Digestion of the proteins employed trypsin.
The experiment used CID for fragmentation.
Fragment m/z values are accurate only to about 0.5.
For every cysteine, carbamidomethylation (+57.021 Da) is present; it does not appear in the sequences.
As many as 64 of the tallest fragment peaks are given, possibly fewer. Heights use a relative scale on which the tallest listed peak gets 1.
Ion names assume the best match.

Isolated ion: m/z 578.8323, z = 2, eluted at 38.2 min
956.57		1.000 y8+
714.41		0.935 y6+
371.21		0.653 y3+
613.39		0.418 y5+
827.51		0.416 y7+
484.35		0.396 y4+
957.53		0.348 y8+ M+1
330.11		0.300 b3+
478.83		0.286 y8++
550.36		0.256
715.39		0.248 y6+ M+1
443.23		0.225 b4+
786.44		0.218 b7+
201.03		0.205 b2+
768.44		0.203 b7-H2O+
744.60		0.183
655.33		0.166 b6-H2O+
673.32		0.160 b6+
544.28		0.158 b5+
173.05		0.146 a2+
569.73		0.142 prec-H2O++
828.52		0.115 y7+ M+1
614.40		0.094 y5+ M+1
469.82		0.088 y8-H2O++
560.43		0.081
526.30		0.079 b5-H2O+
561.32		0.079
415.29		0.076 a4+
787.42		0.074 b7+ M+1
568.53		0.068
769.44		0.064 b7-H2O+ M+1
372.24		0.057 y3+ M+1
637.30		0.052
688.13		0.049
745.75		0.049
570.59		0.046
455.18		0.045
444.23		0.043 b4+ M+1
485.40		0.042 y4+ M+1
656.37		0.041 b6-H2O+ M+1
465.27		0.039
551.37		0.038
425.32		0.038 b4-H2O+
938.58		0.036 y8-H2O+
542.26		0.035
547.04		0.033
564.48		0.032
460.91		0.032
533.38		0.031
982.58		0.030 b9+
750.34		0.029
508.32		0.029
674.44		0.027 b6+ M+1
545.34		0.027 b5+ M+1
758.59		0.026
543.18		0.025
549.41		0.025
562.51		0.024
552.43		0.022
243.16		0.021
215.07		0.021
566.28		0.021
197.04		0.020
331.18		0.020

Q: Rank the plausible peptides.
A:
#1 TVEITELPVR, near certain, 99%

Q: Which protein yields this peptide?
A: DNA topoisomerase 2-beta (TOP2B, Q02880), residues 941 to 950.

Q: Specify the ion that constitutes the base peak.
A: The annotation at m/z 956.57 is y8+, which stands for the last 8 residues (EITELPVR), charge 1+.